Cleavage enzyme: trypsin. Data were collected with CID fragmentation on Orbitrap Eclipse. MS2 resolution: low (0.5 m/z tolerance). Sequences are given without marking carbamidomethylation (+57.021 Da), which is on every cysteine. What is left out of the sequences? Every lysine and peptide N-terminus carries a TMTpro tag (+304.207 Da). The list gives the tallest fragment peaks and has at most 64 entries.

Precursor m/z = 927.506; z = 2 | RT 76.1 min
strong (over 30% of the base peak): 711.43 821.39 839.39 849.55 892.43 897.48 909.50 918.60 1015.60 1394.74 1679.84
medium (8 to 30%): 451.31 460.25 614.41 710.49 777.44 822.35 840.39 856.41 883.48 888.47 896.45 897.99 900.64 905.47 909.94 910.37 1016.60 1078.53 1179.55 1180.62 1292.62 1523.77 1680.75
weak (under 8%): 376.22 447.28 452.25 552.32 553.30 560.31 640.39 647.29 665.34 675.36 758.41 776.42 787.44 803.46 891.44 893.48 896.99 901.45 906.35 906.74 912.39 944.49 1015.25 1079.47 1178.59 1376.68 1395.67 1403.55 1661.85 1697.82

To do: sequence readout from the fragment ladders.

For the precursor at m/z 927.506 in charge state 2+, the neutral mass is 1852.997 Da.

y ladder, starting at 19.018 for water plus a proton, read from the C-terminus:
y(n) 460.25: +441.23 = a gap that this step does not resolve
y(n) 839.39: +379.14 = a gap that this step does not resolve
y(n) 1180.62: +341.23 = a gap that this step does not resolve
Interval from the last y ion to the full peptide (MH+): 673.38 = a gap that this step does not resolve

b-ion ladder, read starting at the N-terminus, from a single proton (1.007):
b1 376.22: +375.21 = A with the terminal +304.21
b2 447.28: +71.06 = A
b3 560.31: +113.03 = L/I
b(n) 787.44: +227.13 = a gap consistent with A + R, or L/I + N, or Q + V
b(n) 900.64: +113.20 = L/I
b(n) 1015.60: +114.96 = D
b(n) 1178.59: +162.99 = Y
b(n) 1394.74: +216.15 = a gap consistent with D + T, or E + S
b(n) 1523.77: +129.03 = E
b(n) 1679.84: +156.07 = R
From the final b ion to the whole peptide (MH+ minus water): 156.15 = R

Between the cleavages of b 560.31 and y 1180.62, by the precursor mass: 114.08 = maybe N, or G + G
Between the cleavages of b 787.44 and y 1180.62, by the precursor mass: 113.05 = L/I

That gives AAL<gap 114.08>LLDY<gap 216.15>ERR; these steps do not settle the rest. L is written for L/I.

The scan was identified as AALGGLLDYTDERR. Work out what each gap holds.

114.08: GG, 114.043 by calculation
216.15: TD, 216.075 by calculation
Calculated mass 1852.997 Da; observed 1852.997 Da.

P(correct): 99%
Marked peaks:
| m/z | ion |
|---|---|
| 376.22 | b1 |
| 447.28 | b2 |
| 460.25 | y3 |
| 560.31 | b3 |
| 787.44 | b6 |
| 821.39 | y6-H2O |
| 839.39 | y6 |
| 840.39 | y6 M+1 |
| 900.64 | b7 |
| 901.45 | b7 M+1 |
| 918.60 | precursor-H2O++ |
| 1015.60 | b8 |
| 1016.60 | b8 M+1 |
| 1178.59 | b9 |
| 1180.62 | y9 |
| 1376.68 | b11-H2O |
| 1394.74 | b11 |
| 1395.67 | b11 M+1 |
| 1523.77 | b12 |
| 1661.85 | b13-H2O |
| 1679.84 | b13 |
| 1680.75 | b13 M+1 |